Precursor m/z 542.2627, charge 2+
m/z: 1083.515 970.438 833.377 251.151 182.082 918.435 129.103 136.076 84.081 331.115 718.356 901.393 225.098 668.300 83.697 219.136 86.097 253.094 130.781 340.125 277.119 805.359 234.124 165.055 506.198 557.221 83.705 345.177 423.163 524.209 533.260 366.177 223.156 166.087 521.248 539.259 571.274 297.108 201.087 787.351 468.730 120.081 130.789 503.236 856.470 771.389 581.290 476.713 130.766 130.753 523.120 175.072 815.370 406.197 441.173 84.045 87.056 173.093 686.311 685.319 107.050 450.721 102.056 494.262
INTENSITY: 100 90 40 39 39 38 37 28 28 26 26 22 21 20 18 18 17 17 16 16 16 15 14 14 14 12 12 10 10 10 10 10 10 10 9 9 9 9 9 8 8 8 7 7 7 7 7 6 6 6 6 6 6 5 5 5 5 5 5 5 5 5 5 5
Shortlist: {"IHDHSKAEF": "99%"}
PTMs: none; Molecular formula: C48H70N14O15; Calculated mass: 1082.5145 Da; Precursor mass error: -3.4 ppm; Share of listed intensity explained: 50%; Bonds covered: 7 of 8; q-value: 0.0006; From protein: Prolyl 3-hydroxylase OGFOD1 (OGFOD1, Q8N543); Location: 450-458; Protein's organism: Homo sapiens; Precursor neutral mass: 1082.511 Da; Residues the ladder does not order: A7-E8
Assigned peaks: 84.045 imm(E-H2O) | 84.081 imm(K-NH3) | 86.097 imm(L/I) | 102.056 imm(E) | 120.081 imm(F) | 166.087 y1 | 223.156 a2 | 251.151 b2 | 277.119 y2-H2O | 340.125 int(DHS) | 366.177 b3 | 450.721 b8-H2O++ | 476.713 y8-H2O++ | 494.262 y4 | 503.236 b4 | 533.260 prec-H2O++ | 581.290 y5 | 718.356 b6 | 771.389 b7-H2O | 815.370 y7-H2O | 833.377 y7 | 918.435 b8 | 970.438 y8 | 1083.515 prec
Probably mixed in: KTDPENTDY, charge 2, m/z 541.74; its peaks: 182.082 y1 | 297.108 y2 | 345.177 b3 | 571.274 b5 | 685.319 b6 | 901.393 b8

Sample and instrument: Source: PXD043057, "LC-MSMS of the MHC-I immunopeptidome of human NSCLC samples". Sample origin: Homo sapiens. Experimental condition: material: lung tumor tissue; clinical group: non-small cell lung carcinoma; extract: MHC class I immunoprecipitation (W6/32), eluted peptides. Protease digestion: not performed. The instrument used was orbitrap.